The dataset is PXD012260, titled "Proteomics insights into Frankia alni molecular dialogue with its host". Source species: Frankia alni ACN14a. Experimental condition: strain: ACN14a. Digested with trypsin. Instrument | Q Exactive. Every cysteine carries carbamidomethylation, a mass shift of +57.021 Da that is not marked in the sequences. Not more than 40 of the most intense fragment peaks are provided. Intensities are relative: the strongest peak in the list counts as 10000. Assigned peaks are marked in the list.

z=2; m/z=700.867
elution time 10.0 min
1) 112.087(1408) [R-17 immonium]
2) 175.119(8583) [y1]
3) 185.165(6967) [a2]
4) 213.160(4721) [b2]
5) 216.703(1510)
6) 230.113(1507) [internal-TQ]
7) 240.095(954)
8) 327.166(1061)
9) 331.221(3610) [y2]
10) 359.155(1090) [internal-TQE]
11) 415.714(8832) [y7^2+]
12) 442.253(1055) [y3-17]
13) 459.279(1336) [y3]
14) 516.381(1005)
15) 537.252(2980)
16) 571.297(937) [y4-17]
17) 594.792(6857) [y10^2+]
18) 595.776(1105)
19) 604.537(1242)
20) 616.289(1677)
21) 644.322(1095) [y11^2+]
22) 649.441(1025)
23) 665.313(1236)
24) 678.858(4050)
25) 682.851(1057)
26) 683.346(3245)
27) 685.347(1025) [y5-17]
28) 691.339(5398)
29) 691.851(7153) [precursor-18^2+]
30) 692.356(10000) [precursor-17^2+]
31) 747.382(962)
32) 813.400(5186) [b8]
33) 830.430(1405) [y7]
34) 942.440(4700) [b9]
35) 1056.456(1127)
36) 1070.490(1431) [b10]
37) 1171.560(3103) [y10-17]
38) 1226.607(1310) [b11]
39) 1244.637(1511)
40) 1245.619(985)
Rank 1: LVTQEGANEQRR
Reliability: 99%
Modifications: none
Calculated mass: 1399.7168 Da
Protein: Band 7 domain-containing protein (FRAAL0512, Q0RTB4)
Location: 229-240
Neutral mass: 1399.719 Da